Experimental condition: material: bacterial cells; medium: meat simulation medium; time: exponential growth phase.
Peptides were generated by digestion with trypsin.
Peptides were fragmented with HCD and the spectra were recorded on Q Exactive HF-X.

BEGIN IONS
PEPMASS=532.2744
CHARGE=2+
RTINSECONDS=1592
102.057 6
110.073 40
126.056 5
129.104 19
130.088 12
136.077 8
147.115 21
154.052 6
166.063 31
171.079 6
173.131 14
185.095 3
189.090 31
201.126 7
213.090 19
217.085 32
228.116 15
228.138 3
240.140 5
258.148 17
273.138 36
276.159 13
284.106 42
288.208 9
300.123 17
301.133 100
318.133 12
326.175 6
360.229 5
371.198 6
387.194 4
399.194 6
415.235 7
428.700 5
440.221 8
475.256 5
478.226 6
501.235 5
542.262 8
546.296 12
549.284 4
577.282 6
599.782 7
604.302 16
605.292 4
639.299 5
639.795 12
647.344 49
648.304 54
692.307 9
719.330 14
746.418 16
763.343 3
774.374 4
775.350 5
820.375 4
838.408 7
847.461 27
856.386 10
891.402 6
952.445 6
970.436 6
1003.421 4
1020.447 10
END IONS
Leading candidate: SETVTADNVK, 0.99
Formula: C43H74N12O19
Mass error: +14.0 ppm
Share of listed intensity explained: 30%
Observed mass: 1062.534 Da
Residues the ladder does not order: S1-E2, N8-V9
Ion assignments:
647.344 y6
217.085 b2
189.090 a2
847.461 y8
147.115 y1
129.104 y1-H2O
300.123 b3-H2O
746.418 y7
130.088 y1-NH3
318.133 b3
546.296 y5
102.057 Imm-E
399.194 b4-H2O
360.229 y3
475.256 y4
387.194 internal-VTAD